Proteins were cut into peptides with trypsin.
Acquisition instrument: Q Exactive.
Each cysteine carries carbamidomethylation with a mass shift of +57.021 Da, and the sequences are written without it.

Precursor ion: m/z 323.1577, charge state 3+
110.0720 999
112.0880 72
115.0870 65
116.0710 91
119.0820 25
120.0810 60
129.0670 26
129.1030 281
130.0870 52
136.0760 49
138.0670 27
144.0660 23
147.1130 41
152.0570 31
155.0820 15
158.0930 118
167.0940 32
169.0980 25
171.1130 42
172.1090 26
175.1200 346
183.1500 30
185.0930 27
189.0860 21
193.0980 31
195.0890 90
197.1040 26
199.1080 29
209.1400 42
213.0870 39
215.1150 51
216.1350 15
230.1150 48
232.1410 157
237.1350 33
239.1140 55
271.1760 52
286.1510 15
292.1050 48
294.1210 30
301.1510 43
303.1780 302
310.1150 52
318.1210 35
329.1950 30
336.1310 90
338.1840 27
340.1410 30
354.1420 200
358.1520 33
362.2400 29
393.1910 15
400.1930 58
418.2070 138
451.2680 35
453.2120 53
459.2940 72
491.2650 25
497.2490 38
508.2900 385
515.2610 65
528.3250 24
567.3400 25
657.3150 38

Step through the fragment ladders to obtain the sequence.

From precursor m/z 323.1577 and charge 3+, the neutral mass comes to 966.451 Da.

Here is the y series, read from the C-terminus and starting from water plus a proton (19.018):
y1 175.1200: +156.1022 = R
y2 232.1410: +57.0210 = G
y3 303.1780: +71.0370 = A
y4 418.2070: +115.0290 = D
y5 515.2610: +97.0540 = P
Taking the last y ion from MH+ leaves 452.20 = a gap (residues unknown)

b series | from N-terminus | start H+ (1.007):
b(n) 354.1420: +353.1347 = a gap (residues unknown)
b(n) 453.2120: +99.0700 = V

These singly charged ions give only part of the sequence: [gap 353.1347]VPDAGR.

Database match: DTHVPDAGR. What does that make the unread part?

- DTH: calculated 353.134, observed 353.1347
The peptide's calculated mass is 966.452 Da.

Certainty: very high
Assigned peaks:
110.07 → imm. H
112.09 → imm. R-NH3
129.07 → AG internal
158.09 → y1-NH3
175.12 → y1
185.09 → PD-CO internal
189.09 → a2
209.14 → HV-CO internal
213.09 → PD internal
215.12 → y2-NH3
232.14 → y2
237.14 → HV internal
239.11 → TH internal
286.15 → y3-NH3
303.18 → y3
336.13 → b3-H2O
338.18 → THV internal
354.14 → b3
400.19 → y4-H2O
418.21 → y4
453.21 → b4
497.25 → y5-H2O
515.26 → y5